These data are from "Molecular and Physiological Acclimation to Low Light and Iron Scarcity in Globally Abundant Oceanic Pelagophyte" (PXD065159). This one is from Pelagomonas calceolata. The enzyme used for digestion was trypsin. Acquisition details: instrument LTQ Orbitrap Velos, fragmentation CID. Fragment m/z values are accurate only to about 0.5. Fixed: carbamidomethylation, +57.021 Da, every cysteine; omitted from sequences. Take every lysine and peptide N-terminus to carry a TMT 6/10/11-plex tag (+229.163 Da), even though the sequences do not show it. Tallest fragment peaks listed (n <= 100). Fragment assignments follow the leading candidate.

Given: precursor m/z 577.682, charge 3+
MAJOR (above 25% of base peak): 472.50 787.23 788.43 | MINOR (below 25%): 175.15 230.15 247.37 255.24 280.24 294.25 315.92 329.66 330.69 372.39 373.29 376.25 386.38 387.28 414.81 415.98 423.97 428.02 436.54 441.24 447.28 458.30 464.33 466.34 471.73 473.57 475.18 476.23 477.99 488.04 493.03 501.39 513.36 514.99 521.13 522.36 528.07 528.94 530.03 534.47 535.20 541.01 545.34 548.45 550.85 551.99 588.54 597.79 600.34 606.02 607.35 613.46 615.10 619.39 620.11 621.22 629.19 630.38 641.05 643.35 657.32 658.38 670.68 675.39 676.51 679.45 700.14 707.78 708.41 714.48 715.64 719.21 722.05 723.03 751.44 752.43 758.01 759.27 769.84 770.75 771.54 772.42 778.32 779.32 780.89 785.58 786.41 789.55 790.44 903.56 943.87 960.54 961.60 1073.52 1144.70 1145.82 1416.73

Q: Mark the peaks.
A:
475.18: y3
588.54: y4
675.39: y5
788.43: y6
903.56: y7
960.54: y8
1144.70: y10
294.25: b1^2
771.54: b3
414.81: b4^2
472.50: b5^2
528.94: b6^2
629.19: b8^2
722.05: b9^2
779.32: b10^2
620.11: b8-18^2
386.38: b3^2 or y6-17^2
476.23: y3+i
676.51: y5+i
789.55: y6+i
961.60: y8+i
1145.82: y10+i

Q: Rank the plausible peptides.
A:
  KALGDISLWNR [almost certain, 99%]

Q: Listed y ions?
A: y3, y4, y5, y6, y7, y8 and y10.

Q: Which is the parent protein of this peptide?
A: Probable threonine--tRNA ligase, cytoplasmic (PCAL00307_LOCUS15775, A0A7S4EAD1), residues 535 to 545.

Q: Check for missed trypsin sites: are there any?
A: Missed sites: 1, after K1.

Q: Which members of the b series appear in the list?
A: b1, b3, b4, b5, b6, b8, b9 and b10.